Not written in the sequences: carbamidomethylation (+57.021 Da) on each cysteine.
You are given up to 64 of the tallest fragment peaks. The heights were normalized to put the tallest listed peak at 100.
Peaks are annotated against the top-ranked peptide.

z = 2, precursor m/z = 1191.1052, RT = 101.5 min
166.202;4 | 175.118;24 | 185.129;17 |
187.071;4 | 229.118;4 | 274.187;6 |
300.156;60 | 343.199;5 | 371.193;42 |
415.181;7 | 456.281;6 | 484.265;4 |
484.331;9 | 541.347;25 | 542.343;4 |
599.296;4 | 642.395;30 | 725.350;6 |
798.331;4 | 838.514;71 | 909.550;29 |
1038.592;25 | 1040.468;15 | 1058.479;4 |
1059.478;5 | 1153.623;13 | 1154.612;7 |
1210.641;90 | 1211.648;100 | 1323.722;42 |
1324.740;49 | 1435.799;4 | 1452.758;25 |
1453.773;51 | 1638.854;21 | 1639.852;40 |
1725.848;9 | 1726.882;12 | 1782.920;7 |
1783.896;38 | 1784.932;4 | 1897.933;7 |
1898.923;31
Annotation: y1 +R = 175.118; y2 +V = 274.187; y5 +GPI = 541.347; y6 +T = 642.395; y8 +PV = 838.514; y9 +A = 909.550; y10 +E = 1038.592; y11 +D = 1153.623; y12 +G = 1210.641; y13 +I = 1323.722; y14 +E = 1452.758; y15 +W = 1638.854; y17 +GS = 1782.920; y18 +D = 1897.933; b2 +AL = 185.129; b3 +D = 300.156; b4 +A = 371.193; b6 +LD = 599.296; b10 = 1058.479; b8-H2O = 725.350; b10-H2O = 1040.468; a4 = 343.199; internal DA = 187.071; internal LD = 229.118; internal DALD = 415.181; b10 isotope = 1059.478; y12 isotope = 1211.648; y15 isotope = 1639.852
Peptide call: ALDALDGSWEIGDEAPVTGPIVR
Reliability: near certain, 99%
Formula: C105H165N27O36
Calculated monoisotopic mass: 2380.1911 Da
Mass error: +2.0 ppm
Share of listed intensity explained: 75%
Bonds covered: 17 of 22
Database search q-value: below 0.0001
Precursor neutral mass: 2380.196 Da
Order not fixed by the main ion series: A1-L2, G7-S8, P16-V17, G19-I21

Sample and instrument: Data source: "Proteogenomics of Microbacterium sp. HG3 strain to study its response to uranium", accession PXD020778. In terms of species, the sample is from Microbacterium sp. Recorded for this sample: strain: HG3. Cleaved with trypsin. Spectra were acquired on Q Exactive HF.